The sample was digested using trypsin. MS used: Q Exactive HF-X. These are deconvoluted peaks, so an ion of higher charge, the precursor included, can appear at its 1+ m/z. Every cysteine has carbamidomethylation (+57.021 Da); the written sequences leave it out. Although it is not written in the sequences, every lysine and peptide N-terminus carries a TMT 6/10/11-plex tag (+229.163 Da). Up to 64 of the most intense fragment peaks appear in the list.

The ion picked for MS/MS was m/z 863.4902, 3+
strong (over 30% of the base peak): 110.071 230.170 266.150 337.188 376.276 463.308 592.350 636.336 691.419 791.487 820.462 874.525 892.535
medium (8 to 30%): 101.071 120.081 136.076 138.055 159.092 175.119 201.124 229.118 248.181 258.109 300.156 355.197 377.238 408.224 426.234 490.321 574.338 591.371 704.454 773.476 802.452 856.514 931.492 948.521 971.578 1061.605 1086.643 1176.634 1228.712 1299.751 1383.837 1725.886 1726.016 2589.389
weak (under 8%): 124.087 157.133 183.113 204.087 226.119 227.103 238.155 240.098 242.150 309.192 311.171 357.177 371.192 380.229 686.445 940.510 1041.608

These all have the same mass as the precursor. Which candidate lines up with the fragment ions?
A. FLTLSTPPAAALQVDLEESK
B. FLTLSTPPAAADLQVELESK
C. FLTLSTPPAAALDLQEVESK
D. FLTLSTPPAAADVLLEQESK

C, that is, FLTLSTPPAAALDLQEVESK. b and y ions matched in the spectrum: 13 for A, 13 for B, 17 for C and 12 for D.

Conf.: 0.99
Fragment matches:
- y1+, 376.276
- y2+, 463.308
- y3+, 592.350
- y4+, 691.419
- y5+, 820.462
- y6+, 948.521
- y7+, 1061.605
- y8+, 1176.634
- b1+, 377.238
- b2+, 490.321
- b3+, 591.371
- b4+, 704.454
- b5+, 791.487
- b6+, 892.535
- b8+, 1086.643
- b10+, 1228.712
- b11+, 1299.751
- y3-H2O+, 574.338
- y5-H2O+, 802.452
- y6-NH3+, 931.492
- b4-H2O+, 686.445
- b5-H2O+, 773.476
- b6-H2O+, 874.525
- b7-H2O+, 971.578
- LS-H2O internal, 183.113
- LS internal, 201.124
- LD internal, 229.118
- QE-H2O internal, 240.098
- LQ internal, 242.150
- QE internal, 258.109
- PPA internal, 266.150
- ALD internal, 300.156
- PAAA internal, 311.171
- PPAA internal, 337.188
- DLQ internal, 357.177
- LQE internal, 371.192
- PPAAA internal, 408.224
- imm(Q), 101.071
- imm(F), 120.081
- tag ion, 230.170